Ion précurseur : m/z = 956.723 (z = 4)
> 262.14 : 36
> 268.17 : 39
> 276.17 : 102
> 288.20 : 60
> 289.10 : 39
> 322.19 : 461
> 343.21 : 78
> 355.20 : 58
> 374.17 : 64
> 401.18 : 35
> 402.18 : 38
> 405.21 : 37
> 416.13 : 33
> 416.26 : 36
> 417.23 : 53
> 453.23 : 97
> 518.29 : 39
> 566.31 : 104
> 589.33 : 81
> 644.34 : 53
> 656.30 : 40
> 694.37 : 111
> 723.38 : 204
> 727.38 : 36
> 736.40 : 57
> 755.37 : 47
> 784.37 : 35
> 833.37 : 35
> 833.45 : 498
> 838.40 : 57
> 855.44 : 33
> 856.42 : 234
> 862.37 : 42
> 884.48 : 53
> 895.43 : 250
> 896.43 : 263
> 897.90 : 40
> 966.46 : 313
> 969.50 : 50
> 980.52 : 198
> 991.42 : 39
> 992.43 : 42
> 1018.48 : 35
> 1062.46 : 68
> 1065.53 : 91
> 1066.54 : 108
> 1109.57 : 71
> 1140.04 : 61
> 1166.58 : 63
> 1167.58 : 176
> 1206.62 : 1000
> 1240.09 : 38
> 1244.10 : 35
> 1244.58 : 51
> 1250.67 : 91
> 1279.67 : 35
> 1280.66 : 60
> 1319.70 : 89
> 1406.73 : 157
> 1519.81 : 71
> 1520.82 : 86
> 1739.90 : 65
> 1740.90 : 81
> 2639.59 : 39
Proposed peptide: AHLMIQPLGFHTPEC[+57.0215]NHTGYLSLPEFPFALETR
ID confidence: 99%
Formula: C175H259N45O48S2; Monoisotopic mass: 3822.8651 Da; Bonds covered: 17 of 32; Stretches of unproven order: A1-L3, P7-T18, G19-Y20, T32-R33
Identified fragments: 1206.62 = y10, 833.45 = y7, 322.19 = b3, 980.52 = y8, 1406.73 = y12, 694.37 = b6, 566.31 = b5, 276.17 = y2, 453.23 = b4, 1319.70 = y11, 1520.82 = y13 iso1, 1740.90 = y15 iso1, 589.33 = y5, 1109.57 = y9, 1519.81 = y13, 1739.90 = y15, 374.17 = int. PEF, 736.40 = y6, 417.23 = y7 2+, 1244.58 = b22-NH3 2+, 518.29 = y4, 268.17 = int. PLG, 405.21 = y3, 1244.10 = b22-H2O 2+

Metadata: The origin of the sample is Dicentrarchus labrax. Conditions of this sample: material: liver; time: 85 days of feeding. Proteolysis was carried out with trypsin. Source instrument: Q Exactive.